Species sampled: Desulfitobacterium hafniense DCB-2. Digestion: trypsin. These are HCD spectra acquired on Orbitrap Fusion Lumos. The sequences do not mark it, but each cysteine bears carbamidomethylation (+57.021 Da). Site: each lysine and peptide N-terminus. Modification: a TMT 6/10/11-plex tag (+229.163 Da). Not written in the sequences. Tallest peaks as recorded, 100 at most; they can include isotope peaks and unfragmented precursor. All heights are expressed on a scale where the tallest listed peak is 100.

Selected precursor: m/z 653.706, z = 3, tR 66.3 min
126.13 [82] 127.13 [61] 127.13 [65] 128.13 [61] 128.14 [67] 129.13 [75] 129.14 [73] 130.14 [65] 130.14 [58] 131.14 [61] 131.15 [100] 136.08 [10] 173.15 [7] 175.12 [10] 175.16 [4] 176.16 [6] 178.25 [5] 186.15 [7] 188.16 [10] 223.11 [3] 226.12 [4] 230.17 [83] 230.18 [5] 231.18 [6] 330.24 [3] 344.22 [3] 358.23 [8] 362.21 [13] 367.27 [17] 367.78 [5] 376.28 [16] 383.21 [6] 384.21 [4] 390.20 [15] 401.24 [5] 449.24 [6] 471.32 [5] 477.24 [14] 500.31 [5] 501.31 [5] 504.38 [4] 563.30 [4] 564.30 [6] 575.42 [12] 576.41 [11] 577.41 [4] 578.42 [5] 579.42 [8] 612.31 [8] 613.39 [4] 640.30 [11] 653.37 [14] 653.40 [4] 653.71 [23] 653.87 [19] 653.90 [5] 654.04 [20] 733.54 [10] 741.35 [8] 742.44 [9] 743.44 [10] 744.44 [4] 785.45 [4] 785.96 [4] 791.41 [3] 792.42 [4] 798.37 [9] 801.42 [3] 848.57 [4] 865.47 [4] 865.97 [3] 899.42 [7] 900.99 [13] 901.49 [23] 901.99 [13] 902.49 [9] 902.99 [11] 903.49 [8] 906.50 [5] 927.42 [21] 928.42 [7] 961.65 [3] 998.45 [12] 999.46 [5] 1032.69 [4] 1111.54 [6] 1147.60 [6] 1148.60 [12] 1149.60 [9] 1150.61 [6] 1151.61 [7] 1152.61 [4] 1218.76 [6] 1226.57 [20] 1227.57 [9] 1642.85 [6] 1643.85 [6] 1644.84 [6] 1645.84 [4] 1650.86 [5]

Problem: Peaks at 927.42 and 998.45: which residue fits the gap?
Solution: Spacing 71.03 -> alanine (A), residue mass 71.04.

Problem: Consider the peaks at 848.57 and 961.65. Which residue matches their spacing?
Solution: The peaks are 113.08 apart, matching leucine or isoleucine (L/I) with residue mass 113.08.

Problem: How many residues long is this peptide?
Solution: 11 residues long.

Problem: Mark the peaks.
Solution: 126.13 = reporter, 127.13 = reporter, 127.13 = reporter, 128.13 = reporter, 128.14 = reporter, 129.13 = reporter, 129.14 = reporter, 130.14 = reporter, 130.14 = reporter, 131.14 = reporter, 131.15 = reporter, 136.08 = imm(Y), 230.17 = intact tag, 231.18 = intact tag iso1, 362.21 = a1, 367.27 = y2^2, 367.78 = y2^2 iso1, 376.28 = y1, 390.20 = b1, 449.24 = a2, 477.24 = b2, 612.31 = a3, 640.30 = b3, 653.71 = precursor^3, 654.04 = precursor^3 iso1, 733.54 = y2, 741.35 = b4, 785.45 = y10^2, 785.96 = y10^2 iso1, 792.42 = b10^2, 798.37 = b5, 848.57 = y3, 899.42 = a6, 927.42 = b6, 928.42 = b6 iso1, 961.65 = y4, 998.45 = b7, 999.46 = b7 iso1, 1032.69 = y5, 1111.54 = b8, 1218.76 = y7, 1226.57 = b9, 1227.57 = b9 iso1

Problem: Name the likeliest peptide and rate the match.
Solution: CSYTGEALDKK
Est. probability: 99%
Runners-up: nothing close

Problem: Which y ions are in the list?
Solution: y1, y2, y3, y4, y5, y7 and y10.

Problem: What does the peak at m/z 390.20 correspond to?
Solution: You are looking at b1 at m/z 390.20, which corresponds to the first residue (C), charge 1+.

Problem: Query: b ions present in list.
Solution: b1, b2, b3, b4, b5, b6, b7, b8, b9 and b10.

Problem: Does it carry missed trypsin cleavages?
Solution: 1 in total, after K10.